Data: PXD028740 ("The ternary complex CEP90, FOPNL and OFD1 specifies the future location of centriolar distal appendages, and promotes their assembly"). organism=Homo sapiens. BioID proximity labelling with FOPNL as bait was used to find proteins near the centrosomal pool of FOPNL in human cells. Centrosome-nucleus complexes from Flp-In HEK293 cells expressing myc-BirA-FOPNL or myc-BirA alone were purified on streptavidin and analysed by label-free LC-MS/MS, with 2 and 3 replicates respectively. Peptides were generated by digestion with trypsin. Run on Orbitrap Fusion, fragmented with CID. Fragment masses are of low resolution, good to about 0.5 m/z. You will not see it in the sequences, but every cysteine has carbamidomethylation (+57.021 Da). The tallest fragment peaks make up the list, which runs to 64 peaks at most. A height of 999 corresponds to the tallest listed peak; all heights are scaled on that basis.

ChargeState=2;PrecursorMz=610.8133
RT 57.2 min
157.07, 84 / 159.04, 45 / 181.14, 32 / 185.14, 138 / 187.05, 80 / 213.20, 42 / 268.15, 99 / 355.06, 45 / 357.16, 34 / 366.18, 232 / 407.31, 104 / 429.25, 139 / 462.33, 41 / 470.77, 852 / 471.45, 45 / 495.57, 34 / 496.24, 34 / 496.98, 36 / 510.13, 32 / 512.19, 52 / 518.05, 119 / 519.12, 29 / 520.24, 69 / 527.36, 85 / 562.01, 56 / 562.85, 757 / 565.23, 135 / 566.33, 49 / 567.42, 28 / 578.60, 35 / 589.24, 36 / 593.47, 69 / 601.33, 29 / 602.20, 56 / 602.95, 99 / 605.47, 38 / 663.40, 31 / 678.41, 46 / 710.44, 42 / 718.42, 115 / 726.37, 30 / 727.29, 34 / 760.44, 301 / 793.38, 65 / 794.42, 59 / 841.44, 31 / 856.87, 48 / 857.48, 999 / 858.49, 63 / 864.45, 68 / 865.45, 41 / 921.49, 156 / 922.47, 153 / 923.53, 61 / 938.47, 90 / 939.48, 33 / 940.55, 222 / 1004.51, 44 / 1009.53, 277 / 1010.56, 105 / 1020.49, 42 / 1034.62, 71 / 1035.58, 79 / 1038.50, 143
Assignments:
| m/z | ion |
|---|---|
| 565.23 | y5 |
| 678.41 | y6 |
| 793.38 | y7 |
| 864.45 | y8 |
| 921.49 | y9 |
| 1034.62 | y10 |
| 518.05 | y10(2+) |
| 187.05 | b2 |
| 357.16 | b4 |
| 159.04 | a2 |
| 566.33 | y5 13C |
| 865.45 | y8 13C |
Candidate: SVLGADLPSSM[+15.9949]K, 85%; else something else, 15%
PTMs: oxidation on M11; Formula: C51H89N13O19S; Error: +0.2 ppm; Protein's organism: Homo sapiens; Measured neutral mass: 1219.612 Da; Termini: one end was not made by the enzyme; Order taken from the database: S1-V2, P8-K12